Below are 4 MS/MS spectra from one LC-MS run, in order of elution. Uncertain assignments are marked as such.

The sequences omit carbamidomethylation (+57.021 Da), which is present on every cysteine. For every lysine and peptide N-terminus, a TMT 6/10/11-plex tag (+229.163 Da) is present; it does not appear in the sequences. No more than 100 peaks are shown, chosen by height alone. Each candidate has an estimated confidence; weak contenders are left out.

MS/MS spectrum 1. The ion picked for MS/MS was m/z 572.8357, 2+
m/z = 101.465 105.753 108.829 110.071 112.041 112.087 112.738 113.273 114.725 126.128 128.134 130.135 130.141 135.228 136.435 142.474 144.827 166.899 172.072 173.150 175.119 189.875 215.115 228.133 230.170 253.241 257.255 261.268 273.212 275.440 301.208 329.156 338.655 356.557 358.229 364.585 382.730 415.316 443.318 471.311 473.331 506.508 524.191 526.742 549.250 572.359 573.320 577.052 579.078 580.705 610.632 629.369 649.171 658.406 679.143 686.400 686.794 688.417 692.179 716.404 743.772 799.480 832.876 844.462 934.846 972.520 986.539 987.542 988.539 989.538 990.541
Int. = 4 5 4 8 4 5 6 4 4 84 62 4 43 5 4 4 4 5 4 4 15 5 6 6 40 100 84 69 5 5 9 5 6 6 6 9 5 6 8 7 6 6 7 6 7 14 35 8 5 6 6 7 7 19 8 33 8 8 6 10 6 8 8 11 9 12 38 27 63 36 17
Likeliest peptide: AQSGLINGR
Reliability: fairly confident, 90%
Could also be: n/a
Explained intensity: 33% | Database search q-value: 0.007 | Organism: Mytilus galloprovincialis
Explained peaks: 112.087: imm R-NH3; 126.128: reporter ion; 128.134: reporter ion; 130.135: reporter ion; 130.141: reporter ion; 175.119: y1; 215.115: y2-NH3; 230.170: cleaved tag; 273.212: a1; 301.208: b1; 329.156: y3-NH3; 629.369: y6; 658.406: a5; 686.400: b5; 716.404: y7; 799.480: b6; 844.462: y8

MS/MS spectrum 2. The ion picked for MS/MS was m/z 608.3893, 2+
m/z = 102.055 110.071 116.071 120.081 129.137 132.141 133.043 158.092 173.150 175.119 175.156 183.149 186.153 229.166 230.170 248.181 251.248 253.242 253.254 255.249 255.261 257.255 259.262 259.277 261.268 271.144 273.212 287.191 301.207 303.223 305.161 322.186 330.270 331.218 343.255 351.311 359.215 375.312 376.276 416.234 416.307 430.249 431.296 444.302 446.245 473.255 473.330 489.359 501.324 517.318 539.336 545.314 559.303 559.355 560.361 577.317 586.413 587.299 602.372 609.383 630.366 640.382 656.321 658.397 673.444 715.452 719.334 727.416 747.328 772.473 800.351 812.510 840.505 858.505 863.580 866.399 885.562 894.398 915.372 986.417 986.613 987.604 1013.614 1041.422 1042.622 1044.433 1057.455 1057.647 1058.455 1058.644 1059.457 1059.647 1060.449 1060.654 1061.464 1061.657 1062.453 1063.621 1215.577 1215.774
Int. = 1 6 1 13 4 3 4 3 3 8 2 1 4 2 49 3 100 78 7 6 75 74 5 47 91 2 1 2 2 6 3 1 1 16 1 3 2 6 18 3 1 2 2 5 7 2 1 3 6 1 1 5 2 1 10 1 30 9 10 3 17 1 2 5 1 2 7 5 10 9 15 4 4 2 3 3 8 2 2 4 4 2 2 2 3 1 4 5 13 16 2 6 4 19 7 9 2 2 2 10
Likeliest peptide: TLGEPIK
Reliability: leaning, 80%
Could also be: n/a
Explained peaks: 102.055: imm E; 129.137: reporter ion; 230.170: cleaved tag; 303.223: a1; 331.218: b1; 376.276: y1; 416.307: a2; 444.302: b2; 473.330: a3; 489.359: y2; 501.324: b3; 586.413: y3; 602.372: a4; 630.366: b4; 715.452: y4; 727.416: b5; 772.473: y5; 812.510: a6; 840.505: b6; 885.562: y6; 1215.774: p
Another precursor seems to contribute: ADGNCFFR [z=2] - 175.119: y1; 322.186: y2; 416.234: b2; 473.255: b3; 587.299: b4; 747.328: b5; 800.351: y6; 894.398: b6; 915.372: y7

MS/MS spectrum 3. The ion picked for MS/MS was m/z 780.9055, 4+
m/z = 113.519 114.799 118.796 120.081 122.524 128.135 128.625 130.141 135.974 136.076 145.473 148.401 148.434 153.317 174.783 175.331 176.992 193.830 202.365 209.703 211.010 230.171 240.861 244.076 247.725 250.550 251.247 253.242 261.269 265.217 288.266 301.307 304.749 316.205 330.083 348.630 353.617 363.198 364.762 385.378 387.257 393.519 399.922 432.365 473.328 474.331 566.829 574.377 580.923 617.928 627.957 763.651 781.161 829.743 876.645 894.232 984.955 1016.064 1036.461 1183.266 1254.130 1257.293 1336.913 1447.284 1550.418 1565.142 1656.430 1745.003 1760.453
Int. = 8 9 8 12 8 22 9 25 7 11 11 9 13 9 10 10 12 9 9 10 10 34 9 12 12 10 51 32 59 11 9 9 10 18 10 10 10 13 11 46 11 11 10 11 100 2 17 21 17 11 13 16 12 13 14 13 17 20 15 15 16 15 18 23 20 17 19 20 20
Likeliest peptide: unidentified

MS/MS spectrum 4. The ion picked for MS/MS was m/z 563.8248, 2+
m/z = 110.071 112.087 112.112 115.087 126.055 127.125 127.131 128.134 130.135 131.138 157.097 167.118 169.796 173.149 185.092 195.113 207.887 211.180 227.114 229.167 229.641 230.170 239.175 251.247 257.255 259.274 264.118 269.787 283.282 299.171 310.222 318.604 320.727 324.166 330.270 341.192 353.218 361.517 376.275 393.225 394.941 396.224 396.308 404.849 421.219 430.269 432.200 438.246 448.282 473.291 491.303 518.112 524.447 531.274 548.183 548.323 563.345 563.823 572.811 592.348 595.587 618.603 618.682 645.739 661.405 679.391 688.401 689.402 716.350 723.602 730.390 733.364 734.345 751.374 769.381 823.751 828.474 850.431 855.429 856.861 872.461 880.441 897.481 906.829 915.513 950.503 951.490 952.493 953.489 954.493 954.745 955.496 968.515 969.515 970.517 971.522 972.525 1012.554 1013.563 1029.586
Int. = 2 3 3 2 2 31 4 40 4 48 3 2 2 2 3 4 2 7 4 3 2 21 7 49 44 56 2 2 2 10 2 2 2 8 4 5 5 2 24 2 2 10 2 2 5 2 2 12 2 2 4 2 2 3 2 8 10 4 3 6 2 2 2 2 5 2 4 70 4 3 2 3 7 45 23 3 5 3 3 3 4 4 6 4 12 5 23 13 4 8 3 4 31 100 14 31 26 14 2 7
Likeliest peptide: no reliable match

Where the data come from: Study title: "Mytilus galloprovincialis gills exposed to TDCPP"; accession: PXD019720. Source species: Mytilus galloprovincialis. Sample details: run type: fraction series; material: gills; mixed conditions: control, solvent control (acetone) and TDCPP 10 µg/L at 7 and 28 days; extract: high pH reversed-phase peptide fraction; fraction: fraction 5. Proteolysis was carried out with trypsin. The measurements were made on LTQ Orbitrap Elite.